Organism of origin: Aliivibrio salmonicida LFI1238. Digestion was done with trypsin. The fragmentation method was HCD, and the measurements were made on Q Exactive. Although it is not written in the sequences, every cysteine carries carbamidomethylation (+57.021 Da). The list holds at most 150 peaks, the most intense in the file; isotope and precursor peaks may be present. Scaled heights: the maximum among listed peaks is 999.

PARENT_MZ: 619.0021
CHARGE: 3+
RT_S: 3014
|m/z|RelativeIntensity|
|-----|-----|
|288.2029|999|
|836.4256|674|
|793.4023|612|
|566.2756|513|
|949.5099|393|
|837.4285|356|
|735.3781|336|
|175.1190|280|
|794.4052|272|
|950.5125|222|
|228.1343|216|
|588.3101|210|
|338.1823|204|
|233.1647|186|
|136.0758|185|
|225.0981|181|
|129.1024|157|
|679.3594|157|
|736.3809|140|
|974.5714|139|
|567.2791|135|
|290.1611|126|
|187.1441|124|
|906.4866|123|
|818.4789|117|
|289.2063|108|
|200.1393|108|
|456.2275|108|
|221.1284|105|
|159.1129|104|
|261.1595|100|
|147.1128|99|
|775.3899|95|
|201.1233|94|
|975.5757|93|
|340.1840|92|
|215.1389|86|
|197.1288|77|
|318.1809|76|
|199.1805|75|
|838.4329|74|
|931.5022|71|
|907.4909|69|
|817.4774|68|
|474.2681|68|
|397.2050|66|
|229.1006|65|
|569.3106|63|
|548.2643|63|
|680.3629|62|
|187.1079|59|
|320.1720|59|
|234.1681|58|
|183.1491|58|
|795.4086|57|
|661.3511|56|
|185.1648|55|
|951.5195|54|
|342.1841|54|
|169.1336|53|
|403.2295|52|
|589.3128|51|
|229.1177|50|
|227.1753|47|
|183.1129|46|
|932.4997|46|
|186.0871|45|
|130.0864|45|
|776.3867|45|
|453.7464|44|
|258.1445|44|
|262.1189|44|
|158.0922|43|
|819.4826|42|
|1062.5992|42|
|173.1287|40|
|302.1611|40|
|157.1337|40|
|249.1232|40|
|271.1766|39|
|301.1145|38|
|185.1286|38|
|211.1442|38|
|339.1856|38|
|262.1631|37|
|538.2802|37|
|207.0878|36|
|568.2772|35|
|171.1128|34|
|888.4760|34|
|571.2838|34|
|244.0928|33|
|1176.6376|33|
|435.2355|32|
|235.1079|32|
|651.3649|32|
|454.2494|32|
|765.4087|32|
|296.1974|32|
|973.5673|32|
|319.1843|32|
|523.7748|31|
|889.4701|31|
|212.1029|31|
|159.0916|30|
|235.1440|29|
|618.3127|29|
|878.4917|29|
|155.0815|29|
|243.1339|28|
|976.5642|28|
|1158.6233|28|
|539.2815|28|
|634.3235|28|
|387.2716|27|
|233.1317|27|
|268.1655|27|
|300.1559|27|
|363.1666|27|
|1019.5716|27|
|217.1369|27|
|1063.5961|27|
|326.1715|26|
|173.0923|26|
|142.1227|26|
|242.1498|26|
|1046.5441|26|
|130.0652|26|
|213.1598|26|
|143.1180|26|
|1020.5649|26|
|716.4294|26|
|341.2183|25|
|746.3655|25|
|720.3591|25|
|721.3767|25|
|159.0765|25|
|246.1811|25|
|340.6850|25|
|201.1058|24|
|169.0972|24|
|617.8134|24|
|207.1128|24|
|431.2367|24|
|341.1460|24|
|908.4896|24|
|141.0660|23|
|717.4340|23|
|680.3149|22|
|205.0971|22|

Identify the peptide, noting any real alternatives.
HSLPMINILTFNADIR
ID confidence: confident
Other contenders: -

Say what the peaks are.
175.1190 y1
288.2029 y2
403.2295 y3
474.2681 y4
588.3101 y5
735.3781 y6
836.4256 y7
949.5099 y8
1062.5992 y9
1176.6376 y10
225.0981 b2
338.1823 b3
435.2355 b4
566.2756 b5
679.3594 b6
340.1840 b6^2
793.4023 b7
397.2050 b7^2
906.4866 b8
453.7464 b8^2
1019.5716 b9
158.0922 y1-17
271.1766 y2-17
571.2838 y5-17
931.5022 y8-18
1158.6233 y10-18
207.0878 b2-18
320.1720 b3-18
548.2643 b5-18
661.3511 b6-18
775.3899 b7-18
888.4760 b8-18
538.2802 a5
651.3649 a6
765.4087 a7
878.4917 a8
173.1287 internal SL-28
183.1129 internal SL-18
183.1491 internal LP-28
186.0871 internal NA
187.1441 internal LT-28
197.1288 internal LT-18
199.1805 internal IL-28
200.1393 internal IN-28
201.1058 internal PM-28
201.1233 internal SL
211.1442 internal LP
215.1389 internal LT
221.1284 internal TF-28
227.1753 internal IL
228.1343 internal IN
229.1006 internal PM
229.1177 internal DI
249.1232 internal TF
262.1189 internal FN
300.1559 internal ADI
301.1145 internal NAD
341.2183 internal INI
342.1841 internal LPM
363.1666 internal TFN
456.2275 internal PMIN
569.3106 internal PMINI
289.2063 y2 13C
339.1856 b3 13C
340.6850 b6^2 13C
454.2494 b8^2 13C
539.2815 a5 13C
567.2791 b5 13C
568.2772 b5 13C2
589.3128 y5 13C
680.3629 b6 13C
736.3809 y6 13C
776.3867 b7-18 13C
794.4052 b7 13C
795.4086 b7 13C2
837.4285 y7 13C
838.4329 y7 13C2
907.4909 b8 13C
908.4896 b8 13C2
932.4997 y8-18 13C
950.5125 y8 13C
951.5195 y8 13C2
1063.5961 y9 13C